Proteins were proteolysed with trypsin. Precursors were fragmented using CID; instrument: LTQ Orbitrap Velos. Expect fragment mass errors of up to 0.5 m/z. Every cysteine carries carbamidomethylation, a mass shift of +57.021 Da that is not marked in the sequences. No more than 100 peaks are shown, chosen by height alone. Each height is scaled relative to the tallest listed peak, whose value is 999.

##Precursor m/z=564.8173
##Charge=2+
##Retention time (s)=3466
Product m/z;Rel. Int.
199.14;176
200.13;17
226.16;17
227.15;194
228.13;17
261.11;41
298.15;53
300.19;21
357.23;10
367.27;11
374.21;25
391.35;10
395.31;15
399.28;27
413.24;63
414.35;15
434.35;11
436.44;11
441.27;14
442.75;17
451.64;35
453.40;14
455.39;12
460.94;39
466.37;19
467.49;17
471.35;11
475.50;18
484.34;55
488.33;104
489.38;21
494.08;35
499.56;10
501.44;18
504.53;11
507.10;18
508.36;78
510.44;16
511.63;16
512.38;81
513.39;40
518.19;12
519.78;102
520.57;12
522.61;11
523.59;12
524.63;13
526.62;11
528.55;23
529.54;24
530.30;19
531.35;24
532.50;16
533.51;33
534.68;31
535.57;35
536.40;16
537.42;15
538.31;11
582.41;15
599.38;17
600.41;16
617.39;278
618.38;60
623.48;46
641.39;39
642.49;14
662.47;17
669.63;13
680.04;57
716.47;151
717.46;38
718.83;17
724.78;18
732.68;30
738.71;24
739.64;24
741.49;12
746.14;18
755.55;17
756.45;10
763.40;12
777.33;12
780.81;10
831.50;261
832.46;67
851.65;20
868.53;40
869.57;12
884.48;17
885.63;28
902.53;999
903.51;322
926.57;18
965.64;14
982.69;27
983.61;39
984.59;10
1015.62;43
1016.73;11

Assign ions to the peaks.
y2 +NK 261.11 | y3 +L 374.21 | y4 +N 488.33 | y5 +E 617.39 | y6 +V 716.47 | y7 +D 831.50 | y8 +A 902.53 | y9 +L 1015.62 | y9++ 508.36 | b2 +LL 227.15 | b3 +A 298.15 | b4 +D 413.24 | b5 +V 512.38 | b6 +E 641.39 | b8 +NL 868.53 | b9 +N 982.69 | b6-H2O 623.48 | a2 199.14 | a5 484.34 | b4 iso1 414.35 | y4 iso1 489.38 | y5 iso1 618.38 | b6 iso1 642.49 | y6 iso1 717.46 | y7 iso1 832.46 | b8 iso1 869.57 | y8 iso1 903.51 | y9 iso1 1016.73

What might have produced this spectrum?
LLADVENLNK - 0.99

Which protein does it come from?
DNA-directed RNA polymerase subunit alpha (rpoA, Q601I9, Mesomycoplasma hyopneumoniae), residues 239 to 248.

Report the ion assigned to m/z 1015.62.
Identity of m/z 1015.62: y9 - the last 9 residues (LADVENLNK), charge 1+.

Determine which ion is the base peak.
The ion y8 gives the peak at m/z 902.53; it corresponds to the last 8 residues (ADVENLNK), charge 1+.

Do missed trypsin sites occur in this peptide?
No.